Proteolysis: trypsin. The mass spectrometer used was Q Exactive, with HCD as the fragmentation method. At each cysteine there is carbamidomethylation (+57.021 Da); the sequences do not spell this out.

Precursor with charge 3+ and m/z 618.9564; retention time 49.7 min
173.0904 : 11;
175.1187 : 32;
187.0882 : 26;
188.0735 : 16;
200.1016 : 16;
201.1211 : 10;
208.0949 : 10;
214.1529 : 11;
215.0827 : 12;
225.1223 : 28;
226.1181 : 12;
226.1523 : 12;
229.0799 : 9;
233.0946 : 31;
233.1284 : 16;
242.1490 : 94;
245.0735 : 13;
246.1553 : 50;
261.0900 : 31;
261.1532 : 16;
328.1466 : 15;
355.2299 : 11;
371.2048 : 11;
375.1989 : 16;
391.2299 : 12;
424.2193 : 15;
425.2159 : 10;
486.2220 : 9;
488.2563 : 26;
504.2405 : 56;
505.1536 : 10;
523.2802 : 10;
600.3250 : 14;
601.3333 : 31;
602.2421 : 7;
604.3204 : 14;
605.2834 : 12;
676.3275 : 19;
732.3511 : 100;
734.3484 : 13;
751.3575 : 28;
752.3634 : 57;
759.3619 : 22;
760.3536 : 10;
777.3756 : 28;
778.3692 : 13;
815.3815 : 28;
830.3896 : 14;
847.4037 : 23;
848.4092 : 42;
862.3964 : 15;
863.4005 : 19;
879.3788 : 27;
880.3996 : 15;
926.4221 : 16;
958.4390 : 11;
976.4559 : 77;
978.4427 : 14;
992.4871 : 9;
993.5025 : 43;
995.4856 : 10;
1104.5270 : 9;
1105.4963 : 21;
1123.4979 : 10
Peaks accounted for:
  175.1187 y1
  246.1553 y2
  375.1989 y3
  504.2405 y4
  732.3511 y6
  879.3788 y7
  226.1523 b2
  605.2834 b5
  676.3275 b6
  777.3756 b7
  848.4092 b8
  976.4559 b9
  1123.4979 b10
  486.2220 y4-H2O
  602.2421 y5-NH3
  815.3815 y7-CH4SO
  371.2048 b3-H2O
  759.3619 b7-H2O
  760.3536 b7-NH3
  830.3896 b8-H2O
  1105.4963 b10-H2O
  173.0904 AT internal
  200.1016 AQ internal
  245.0735 DE internal
Hits:
1. KPYSEATAQM(+15.99)IDEEAR	99%
Modified residues: oxidation on M10; Chemical formula: C77H123N21O30S; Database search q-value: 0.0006; Precursor neutral mass: 1853.847 Da; Order taken from the database: K1-P2, Y3-E5, I11-D12